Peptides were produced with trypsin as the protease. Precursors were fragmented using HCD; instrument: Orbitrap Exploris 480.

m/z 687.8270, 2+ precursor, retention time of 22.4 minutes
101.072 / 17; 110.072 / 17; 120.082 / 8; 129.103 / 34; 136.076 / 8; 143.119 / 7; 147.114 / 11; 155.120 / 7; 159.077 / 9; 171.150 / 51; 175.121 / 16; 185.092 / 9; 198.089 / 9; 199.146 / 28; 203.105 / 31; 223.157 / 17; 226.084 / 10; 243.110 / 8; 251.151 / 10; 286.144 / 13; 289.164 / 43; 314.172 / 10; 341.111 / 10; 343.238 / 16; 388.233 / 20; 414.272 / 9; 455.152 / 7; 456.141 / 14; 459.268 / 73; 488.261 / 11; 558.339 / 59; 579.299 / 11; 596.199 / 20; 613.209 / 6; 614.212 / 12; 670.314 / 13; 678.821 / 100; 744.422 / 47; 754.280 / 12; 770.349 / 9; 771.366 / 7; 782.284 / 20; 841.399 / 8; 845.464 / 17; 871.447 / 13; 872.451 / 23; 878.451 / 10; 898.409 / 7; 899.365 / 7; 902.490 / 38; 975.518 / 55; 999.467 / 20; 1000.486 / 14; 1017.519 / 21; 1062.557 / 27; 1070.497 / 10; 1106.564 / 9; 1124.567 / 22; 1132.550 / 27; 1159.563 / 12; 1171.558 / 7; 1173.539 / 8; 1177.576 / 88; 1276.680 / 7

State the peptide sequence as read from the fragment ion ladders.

The precursor's neutral mass is 1373.639 Da, given m/z 687.8270 and charge 2+.

y ladder, read from the C-terminal end, beginning with water plus a proton (19.018):
y1 175.121: +156.103 = R
y? 289.164: +114.043 = tentatively N, or G + G
y? 388.233: +99.069 = V
y? 459.268: +71.035 = A
y? 558.339: +99.071 = V
y? 744.422: +186.083 = W
y? 845.464: +101.042 = T
y? 902.490: +57.026 = G
y? 1017.519: +115.029 = D
y? 1132.550: +115.031 = D
Gap from the last y ion to MH+: 242.10 = a gap that may be N + Q (this step gives no order)

Result: [242.10]DDGTWVAV[114.043]R, incomplete where a mass is shown.

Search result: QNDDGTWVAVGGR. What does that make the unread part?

QN accounts for the 242.10 gap (calc. 242.102).
GG accounts for the 114.043 gap (calc. 114.043).
Its calculated mass is 1373.632 Da, and the precursor gives 1373.639.

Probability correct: 0.99
Identified fragments: 101.072 -> a1 | 159.077 -> int(GT) | 175.121 -> y1 | 226.084 -> b2-NH3 | 243.110 -> b2 | 289.164 -> y3 | 341.111 -> b3-NH3 | 388.233 -> y4 | 455.152 -> b4-H2O | 456.141 -> b4-NH3 | 459.268 -> y5 | 558.339 -> y6 | 614.212 -> b6-NH3 | 678.821 -> precursor-H2O 2+ | 744.422 -> y7 | 845.464 -> y8 | 899.365 -> b8-NH3 | 902.490 -> y9 | 1000.486 -> y10-NH3 | 1017.519 -> y10 | 1132.550 -> y11